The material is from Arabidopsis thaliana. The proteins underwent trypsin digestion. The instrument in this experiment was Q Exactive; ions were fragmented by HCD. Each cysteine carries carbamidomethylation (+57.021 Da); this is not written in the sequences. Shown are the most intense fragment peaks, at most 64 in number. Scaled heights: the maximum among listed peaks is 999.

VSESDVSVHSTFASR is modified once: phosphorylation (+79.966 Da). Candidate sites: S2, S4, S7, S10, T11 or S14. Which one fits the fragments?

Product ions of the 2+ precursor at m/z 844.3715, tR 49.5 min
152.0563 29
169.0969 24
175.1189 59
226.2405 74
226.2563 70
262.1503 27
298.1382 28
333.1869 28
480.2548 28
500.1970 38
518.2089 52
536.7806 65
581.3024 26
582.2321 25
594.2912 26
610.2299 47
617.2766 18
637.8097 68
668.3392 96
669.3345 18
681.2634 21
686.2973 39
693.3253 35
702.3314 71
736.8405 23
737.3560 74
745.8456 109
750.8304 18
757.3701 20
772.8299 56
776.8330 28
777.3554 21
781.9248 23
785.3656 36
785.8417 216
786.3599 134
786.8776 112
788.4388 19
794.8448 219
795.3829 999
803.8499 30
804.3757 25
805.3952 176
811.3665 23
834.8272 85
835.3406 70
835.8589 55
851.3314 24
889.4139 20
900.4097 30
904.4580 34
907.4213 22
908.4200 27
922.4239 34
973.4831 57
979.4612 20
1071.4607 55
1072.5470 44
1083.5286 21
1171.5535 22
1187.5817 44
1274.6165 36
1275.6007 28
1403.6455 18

Ion evidence (b5 at 518.2089, b6 at 617.2766 and y9 at 1071.4607) fits S7, not S4. Compatible with y6 at 668.3392, y7 at 805.3952 and y8 at 904.4580: S7. Not compatible: S10. Ion evidence (y6 at 668.3392, y7 at 805.3952 and y8 at 904.4580) fits S7, not T11. Modified at S7: VSESDVS[Phospho]VHSTFASR.

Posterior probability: 0.99
Peak assignments: 795.3829 = prec-H3PO4^2+; 805.3952 = y7; 745.8456 = y14-H3PO4^2+; 668.3392 = y6; 702.3314 = y13-H3PO4^2+; 637.8097 = y12-H3PO4^2+; 536.7806 = y10-H3PO4^2+; 175.1189 = y1; 973.4831 = y9-H3PO4; 1071.4607 = y9; 835.8589 = prec-NH3^2+; 518.2089 = b5; 1072.5470 = y10-H3PO4; 1187.5817 = y11-H3PO4; 686.2973 = b7-H3PO4; 500.1970 = b5-H2O; 1274.6165 = y12-H3PO4; 785.3656 = b8-H3PO4; 904.4580 = y8; 922.4239 = b9-H3PO4; 298.1382 = b3-H2O; 480.2548 = y4; 333.1869 = y3; 262.1503 = y2; 581.3024 = y5; 594.2912 = y11-H3PO4^2+; 169.0969 = b2-H2O; 617.2766 = b6; 1403.6455 = y13-H3PO4